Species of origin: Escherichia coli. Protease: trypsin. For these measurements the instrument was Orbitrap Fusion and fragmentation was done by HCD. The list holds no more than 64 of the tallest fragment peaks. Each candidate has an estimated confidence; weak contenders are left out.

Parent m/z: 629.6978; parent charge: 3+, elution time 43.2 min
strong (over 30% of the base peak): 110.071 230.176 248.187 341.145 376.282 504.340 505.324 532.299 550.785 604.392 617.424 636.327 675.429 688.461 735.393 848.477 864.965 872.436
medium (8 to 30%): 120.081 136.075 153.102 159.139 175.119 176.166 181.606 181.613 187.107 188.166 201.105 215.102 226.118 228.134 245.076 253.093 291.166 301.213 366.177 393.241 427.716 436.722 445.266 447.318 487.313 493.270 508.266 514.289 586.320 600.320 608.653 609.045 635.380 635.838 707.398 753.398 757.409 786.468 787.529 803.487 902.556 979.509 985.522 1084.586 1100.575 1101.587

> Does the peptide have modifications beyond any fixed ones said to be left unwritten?
Yes, this peptide carries a TMT 6/10/11-plex tag on the N-terminus and a TMT 6/10/11-plex tag on K12.

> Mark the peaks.
376.282	y1+ +K(+229.16)
504.340	y2+ +Q
617.424	y3+ +I
688.461	y4+ +A
787.529	y5+ +V
902.556	y6+ +D
393.241	b1+ +(+229.16)-Y
508.266	b2+ +D
636.327	b3+ +Q
735.393	b4+ +V
848.477	b5+ +L
985.522	b6+ +H
493.270	b6++
1100.575	b7+ +D
550.785	b7++
600.320	b8++ +V
635.838	b9++ +A
487.313	y2-NH3+
707.398	a4+
187.107	internal-DV-CO
215.102	internal-DV
228.134	internal-QV
253.093	internal-HD
366.177	internal-LHD
110.071	immonium H
136.075	immonium Y
1101.587	b7+ isotope

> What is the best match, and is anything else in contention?
1. (+229.16)-YDQVLHDVAIQK(+229.16) (confidence 0.99)

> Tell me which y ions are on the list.
y1, y2, y3, y4, y5 and y6.